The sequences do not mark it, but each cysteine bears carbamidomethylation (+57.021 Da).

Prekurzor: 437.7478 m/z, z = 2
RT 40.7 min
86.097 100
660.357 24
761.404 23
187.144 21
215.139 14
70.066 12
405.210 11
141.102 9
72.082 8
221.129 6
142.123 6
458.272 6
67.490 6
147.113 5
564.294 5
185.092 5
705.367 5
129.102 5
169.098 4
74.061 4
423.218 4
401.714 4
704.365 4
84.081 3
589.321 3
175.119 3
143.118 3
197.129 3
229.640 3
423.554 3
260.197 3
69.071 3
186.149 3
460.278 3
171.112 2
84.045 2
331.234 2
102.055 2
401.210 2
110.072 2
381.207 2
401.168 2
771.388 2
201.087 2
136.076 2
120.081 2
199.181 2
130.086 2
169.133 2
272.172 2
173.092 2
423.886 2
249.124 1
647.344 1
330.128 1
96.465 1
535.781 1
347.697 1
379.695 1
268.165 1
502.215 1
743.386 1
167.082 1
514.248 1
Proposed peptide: ITAEEALK [firm, 99%]
Modified residues: none
Elemental formula: C38H67N9O14
Explained intensity: 61%
Species: Pristionchus pacificus
Measured neutral mass: 873.481 Da
Assigned peaks: 147.113 y1; 260.197 y2; 331.234 y3; 460.278 y4; 589.321 y5; 660.357 y6; 761.404 y7; 381.207 y7++; 215.139 b2; 129.102 y1-H2O; 130.086 y1-NH3; 197.129 b2-H2O; 268.165 b3-H2O; 187.144 a2; 173.092 internal TA; 201.087 internal AE; 330.128 internal AEE; 401.168 internal AEEA; 74.061 imm(T); 84.045 imm(E-H2O); 84.081 imm(K-NH3); 86.097 imm(L/I); 102.055 imm(E)

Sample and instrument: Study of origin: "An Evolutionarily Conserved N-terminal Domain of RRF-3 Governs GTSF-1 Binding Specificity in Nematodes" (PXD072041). The study covers Caenorhabditis briggsae and Pristionchus pacificus. Sample details: material: whole animals (gravid adults); genotype: wild type; treatment: IgG control (rabbit IgG); time: adult; extract: immunoprecipitation. enzyme=trypsin. Note that the data were acquired on Q Exactive Plus with HCD fragmentation.